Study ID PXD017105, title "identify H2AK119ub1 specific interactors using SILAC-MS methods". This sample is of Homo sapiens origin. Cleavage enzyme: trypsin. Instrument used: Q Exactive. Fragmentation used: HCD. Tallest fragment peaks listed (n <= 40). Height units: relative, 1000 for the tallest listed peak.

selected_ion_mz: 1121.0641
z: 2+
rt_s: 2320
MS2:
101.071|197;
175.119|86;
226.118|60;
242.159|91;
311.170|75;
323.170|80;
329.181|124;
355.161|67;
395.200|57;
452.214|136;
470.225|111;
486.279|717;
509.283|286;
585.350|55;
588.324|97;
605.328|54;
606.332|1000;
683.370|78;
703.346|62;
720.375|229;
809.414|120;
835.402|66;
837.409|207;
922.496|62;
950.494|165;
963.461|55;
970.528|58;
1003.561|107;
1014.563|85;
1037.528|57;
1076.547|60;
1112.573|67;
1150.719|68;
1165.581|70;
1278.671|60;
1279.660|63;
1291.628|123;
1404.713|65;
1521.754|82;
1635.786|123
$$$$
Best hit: LSQLEEHLSQLQDNPPQEK[Label:13C(6)15N(2)], 99%
Modified residues: a heavy SILAC label on K19 | Precursor mass error: -1.2 ppm | Matched intensity: 70% | Cleavages seen: 10 of 18 | From protein: Nuclear mitotic apparatus protein 1 (NUMA1, Q14980) | Order not fixed by the main ion series: L1-Q3, L4-H7, P16-K19
Peak annotations: Imm-Q 101.07, PQ internal 226.12, b3-H2O 311.17, PPQ internal 323.17, b3 329.18, PQE internal 355.16, y3-NH3 395.20, PPQE internal 452.21, y4 509.28, y5-H2O 588.32, y5 606.33, y6-NH3 703.35, y6 720.38, a7 809.41, y7 835.40, b7 837.41, a8 922.50, b8 950.49, y8 963.46, b9 1037.53, y9 1076.55, b10 1165.58, b11 1278.67, y11 1291.63, y12 1404.71, b13 1521.75, b14 1635.79